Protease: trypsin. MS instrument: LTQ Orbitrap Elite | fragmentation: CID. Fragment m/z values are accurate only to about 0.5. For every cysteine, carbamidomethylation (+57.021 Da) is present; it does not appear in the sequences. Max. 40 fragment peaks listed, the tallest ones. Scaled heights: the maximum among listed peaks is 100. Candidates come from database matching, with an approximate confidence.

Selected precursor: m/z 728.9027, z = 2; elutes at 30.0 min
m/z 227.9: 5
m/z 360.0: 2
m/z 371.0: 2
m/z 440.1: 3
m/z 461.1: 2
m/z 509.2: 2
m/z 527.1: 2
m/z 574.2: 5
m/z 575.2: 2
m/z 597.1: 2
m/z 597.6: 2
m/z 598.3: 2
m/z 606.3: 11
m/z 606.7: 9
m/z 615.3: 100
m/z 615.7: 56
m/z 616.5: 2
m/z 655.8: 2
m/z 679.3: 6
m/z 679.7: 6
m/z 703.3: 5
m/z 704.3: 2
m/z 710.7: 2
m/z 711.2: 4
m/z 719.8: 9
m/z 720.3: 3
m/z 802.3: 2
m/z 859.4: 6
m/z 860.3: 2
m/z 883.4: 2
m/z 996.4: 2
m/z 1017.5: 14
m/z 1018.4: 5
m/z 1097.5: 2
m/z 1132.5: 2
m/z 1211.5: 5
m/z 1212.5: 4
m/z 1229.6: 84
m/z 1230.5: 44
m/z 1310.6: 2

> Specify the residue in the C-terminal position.
Residue: lysine (K).

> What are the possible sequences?
VKPDGTGVELTNVK, near certain, 99%

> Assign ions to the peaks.
360.0 [y3+]; 440.1 [b4+]; 461.1 [y4+]; 574.2 [y5+]; 575.2 [y5+ iso1]; 606.3 [b12++ or y12-H2O++]; 615.3 [y12++]; 679.3 [y13++]; 703.3 [y6+]; 704.3 [y6+ iso1]; 719.8 [prec-H2O++]; 802.3 [y7+]; 859.4 [y8+]; 860.3 [y8+ iso1]; 883.4 [b9+]; 996.4 [b10+]; 1017.5 [y10+]; 1018.4 [y10+ iso1]; 1097.5 [b11+]; 1132.5 [y11+]; 1229.6 [y12+]; 1230.5 [y12+ iso1]; 1310.6 [b13+]

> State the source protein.
Electron transfer flavoprotein subunit beta (HLI17_02055, A0A7Y2R0H3, Rhizobium laguerreae), residues 19 to 32; the same sequence is also encoded elsewhere (other genes: 1).